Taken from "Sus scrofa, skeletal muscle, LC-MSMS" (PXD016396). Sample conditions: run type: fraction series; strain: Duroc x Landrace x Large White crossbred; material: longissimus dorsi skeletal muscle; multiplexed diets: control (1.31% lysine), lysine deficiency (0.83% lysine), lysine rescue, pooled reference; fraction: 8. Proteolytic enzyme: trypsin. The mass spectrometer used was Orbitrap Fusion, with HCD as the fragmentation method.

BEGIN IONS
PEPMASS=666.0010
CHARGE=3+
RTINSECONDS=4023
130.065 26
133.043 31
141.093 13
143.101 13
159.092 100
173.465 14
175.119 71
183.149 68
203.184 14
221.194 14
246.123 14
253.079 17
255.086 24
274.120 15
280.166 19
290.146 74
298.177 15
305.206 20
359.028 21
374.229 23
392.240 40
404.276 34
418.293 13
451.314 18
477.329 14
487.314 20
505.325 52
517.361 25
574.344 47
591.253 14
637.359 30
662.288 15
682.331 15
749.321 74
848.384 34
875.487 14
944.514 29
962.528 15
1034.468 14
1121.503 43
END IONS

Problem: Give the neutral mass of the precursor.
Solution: 1994.981 Da, found by subtracting 1.00728 from the m/z and multiplying the difference by 3.

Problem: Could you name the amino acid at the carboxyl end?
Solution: Arginine, symbol R.

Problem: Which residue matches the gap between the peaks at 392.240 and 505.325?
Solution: Gap of 113.085 observed, consistent with residue mass 113.084 for leucine or isoleucine (L/I).

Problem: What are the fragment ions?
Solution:
| m/z | ion |
|---|---|
| 175.119 | y1 |
| 290.146 | y2 |
| 591.253 | y4 |
| 662.288 | y5 |
| 749.321 | y6 |
| 848.384 | y7 |
| 1034.468 | y8 |
| 1121.503 | y9 |
| 392.240 | b1 |
| 505.325 | b2 |
| 875.487 | b5 |
| 962.528 | b6 |
| 487.314 | b2-18 |
| 944.514 | b6-18 |
| 477.329 | a2 |
| 637.359 | a3 |
| 274.120 | int(LC[+57.0215]) |
| 280.166 | int(PIS-18) |
| 298.177 | int(PIS) |
| 133.043 | Imm-C(cam) |
| 159.092 | Imm-W |

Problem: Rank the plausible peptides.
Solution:
* [+304.2054]-SLC[+57.0215]PISWVSAWDDR: high